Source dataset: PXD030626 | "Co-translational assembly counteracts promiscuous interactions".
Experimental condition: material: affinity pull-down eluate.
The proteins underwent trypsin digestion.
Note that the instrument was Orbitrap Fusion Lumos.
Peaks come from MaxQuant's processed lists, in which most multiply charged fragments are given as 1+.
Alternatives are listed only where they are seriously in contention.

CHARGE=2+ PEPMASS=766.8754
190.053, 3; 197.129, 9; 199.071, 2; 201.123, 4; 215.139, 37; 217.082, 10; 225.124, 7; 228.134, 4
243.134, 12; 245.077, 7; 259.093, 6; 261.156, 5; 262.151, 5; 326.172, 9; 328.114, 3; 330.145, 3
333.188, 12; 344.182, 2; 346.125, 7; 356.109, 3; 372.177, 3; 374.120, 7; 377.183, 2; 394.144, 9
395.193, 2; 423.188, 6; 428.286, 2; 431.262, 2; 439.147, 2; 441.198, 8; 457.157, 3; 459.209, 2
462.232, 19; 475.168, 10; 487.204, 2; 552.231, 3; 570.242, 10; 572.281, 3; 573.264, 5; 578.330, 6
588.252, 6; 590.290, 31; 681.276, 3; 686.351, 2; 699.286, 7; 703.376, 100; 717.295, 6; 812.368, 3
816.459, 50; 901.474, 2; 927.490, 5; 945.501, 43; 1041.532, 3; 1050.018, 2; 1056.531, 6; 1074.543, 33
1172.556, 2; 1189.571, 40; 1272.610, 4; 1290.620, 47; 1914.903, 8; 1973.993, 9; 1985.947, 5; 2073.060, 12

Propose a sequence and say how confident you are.
ELTDEEILQEASR
Conf.: almost certain, 99%

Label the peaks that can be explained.
int TD-H2O (199.071) | a2 (215.139) | int TD (217.082) | b2-H2O (225.124) | b2 (243.134) | int DE (245.077) | int EE (259.093) | y2 (262.151) | b3-H2O (326.172) | int TDE-H2O (328.114) | y3 (333.188) | b3 (344.182) | int TDE (346.125) | int DEE-H2O (356.109) | int EEI (372.177) | int DEE (374.120) | b4-H2O (441.198) | b4 (459.209) | y4 (462.232) | int TDEE (475.168) | int DEEI (487.204) | b5-H2O (570.242) | y5-H2O (572.281) | y5-NH3 (573.264) | b5 (588.252) | y5 (590.290) | y6-NH3 (686.351) | b6-H2O (699.286) | y6 (703.376) | b6 (717.295) | b7-H2O (812.368) | y7 (816.459) | y8-H2O (927.490) | y8 (945.501) | y9-H2O (1056.531) | y9 (1074.543) | y10 (1189.571) | y11-H2O (1272.610) | y11 (1290.620)